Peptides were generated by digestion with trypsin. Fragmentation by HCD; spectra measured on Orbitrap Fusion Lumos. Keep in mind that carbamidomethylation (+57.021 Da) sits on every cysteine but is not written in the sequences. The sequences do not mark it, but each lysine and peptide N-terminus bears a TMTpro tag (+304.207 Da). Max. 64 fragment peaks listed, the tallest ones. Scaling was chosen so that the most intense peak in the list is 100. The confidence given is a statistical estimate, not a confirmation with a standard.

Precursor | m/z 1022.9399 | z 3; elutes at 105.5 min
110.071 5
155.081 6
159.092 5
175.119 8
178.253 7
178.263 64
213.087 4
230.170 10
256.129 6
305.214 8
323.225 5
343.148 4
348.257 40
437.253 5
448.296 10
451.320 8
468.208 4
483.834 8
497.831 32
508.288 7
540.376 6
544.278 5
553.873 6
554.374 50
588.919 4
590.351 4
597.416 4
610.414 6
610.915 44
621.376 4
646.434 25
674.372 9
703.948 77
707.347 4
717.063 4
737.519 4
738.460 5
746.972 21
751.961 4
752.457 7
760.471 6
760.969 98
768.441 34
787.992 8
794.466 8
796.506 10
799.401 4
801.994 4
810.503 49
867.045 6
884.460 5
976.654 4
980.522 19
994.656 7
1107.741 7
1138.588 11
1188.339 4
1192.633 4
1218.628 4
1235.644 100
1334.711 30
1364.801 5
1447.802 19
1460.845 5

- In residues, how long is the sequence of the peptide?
  Number of residues: 23.

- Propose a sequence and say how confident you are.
  KGTVLLADNVIVPGTPDFLAYVR
Reliability: almost certain, 99%
Could also be: none in contention

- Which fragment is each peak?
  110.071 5 n/a
155.081 6 int. PG
159.092 5 n/a
175.119 8 y1
178.253 7 n/a
178.263 64 n/a
213.087 4 int. PD
230.170 10 n/a
256.129 6 int. PGT
305.214 8 tag ion
323.225 5 n/a
343.148 4 n/a
348.257 40 n/a
437.253 5 y3
448.296 10 b3^2
451.320 8 n/a
468.208 4 int. PGTPD
483.834 8 n/a
497.831 32 b4^2
508.288 7 y4
540.376 6 n/a
544.278 5 int. PDFLA
553.873 6 n/a
554.374 50 b5^2
588.919 4 n/a
590.351 4 n/a
597.416 4 n/a
610.414 6 n/a
610.915 44 b6^2
621.376 4 y5
646.434 25 b7^2
674.372 9 n/a
703.948 77 b8^2
707.347 4 n/a
717.063 4 n/a
737.519 4 b1
738.460 5 n/a
746.972 21 n/a
751.961 4 b9-18^2
752.457 7 b9-17^2
760.471 6 n/a
760.969 98 b9^2
768.441 34 y6
787.992 8 n/a
794.466 8 n/a
796.506 10 n/a
799.401 4 n/a
801.994 4 b10-17^2
810.503 49 b10^2
867.045 6 b11^2
884.460 5 n/a
976.654 4 n/a
980.522 19 y8
994.656 7 b4
1107.741 7 b5
1138.588 11 y10
1188.339 4 n/a
1192.633 4 n/a
1218.628 4 y11-17
1235.644 100 y11
1334.711 30 y12
1364.801 5 n/a
1447.802 19 y13
1460.845 5 n/a

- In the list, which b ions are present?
  b1, b3, b4, b5, b6, b7, b8, b9, b10 and b11.

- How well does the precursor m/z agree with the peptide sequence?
  The error is +6.7 ppm relative to the theoretical m/z of 1022.9331.